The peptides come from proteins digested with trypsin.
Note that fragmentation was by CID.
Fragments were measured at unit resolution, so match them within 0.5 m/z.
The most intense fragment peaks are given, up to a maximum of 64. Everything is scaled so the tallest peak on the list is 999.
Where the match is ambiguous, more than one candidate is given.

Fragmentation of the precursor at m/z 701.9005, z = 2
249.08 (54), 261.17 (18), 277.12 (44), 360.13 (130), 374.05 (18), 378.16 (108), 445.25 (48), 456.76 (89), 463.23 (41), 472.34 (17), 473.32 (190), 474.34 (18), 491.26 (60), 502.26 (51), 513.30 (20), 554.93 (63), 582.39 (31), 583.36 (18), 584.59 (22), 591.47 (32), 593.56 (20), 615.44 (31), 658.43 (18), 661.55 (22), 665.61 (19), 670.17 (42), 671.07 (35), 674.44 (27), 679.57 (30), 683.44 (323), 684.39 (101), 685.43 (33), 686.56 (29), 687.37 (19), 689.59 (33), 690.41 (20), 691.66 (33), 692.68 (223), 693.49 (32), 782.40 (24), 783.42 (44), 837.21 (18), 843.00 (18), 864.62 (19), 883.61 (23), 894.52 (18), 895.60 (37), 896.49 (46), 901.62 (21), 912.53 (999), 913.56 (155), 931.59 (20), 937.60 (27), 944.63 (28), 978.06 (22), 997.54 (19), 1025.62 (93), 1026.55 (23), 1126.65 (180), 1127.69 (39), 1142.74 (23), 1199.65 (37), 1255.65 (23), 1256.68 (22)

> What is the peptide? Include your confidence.
YLTLPEALQINK
How sure: secure
Lower-ranked matches: none

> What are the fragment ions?
y2 +NK (261.17) | y4 +QI (502.26) | y5 +L (615.44) | y8 +PEA (912.53) | y8^2 (456.76) | y9 +L (1025.62) | y10 +T (1126.65) | b2 +YL (277.12) | b3 +T (378.16) | b4 +L (491.26) | b8 (901.62) | b10 +QI (1142.74) | b11 +N (1256.68) | y8-H2O (894.52) | b3-H2O (360.13) | b4-H2O (473.32) | b8-H2O (883.61) | a2 (249.08) | a4 (463.23) | precursor-H2O^2 (692.68) | b4-H2O 13C (474.34) | y8 13C (913.56) | y9 13C (1026.55) | y10 13C (1127.69)

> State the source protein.
Molecular chaperone HtpG (SAMN02745229_01475, A0A1M5YH52, Butyrivibrio fibrisolvens), residues 443 to 454.

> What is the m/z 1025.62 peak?
The ion at m/z 1025.62 is y9, corresponding to the last 9 residues (LPEALQINK), charge 1+.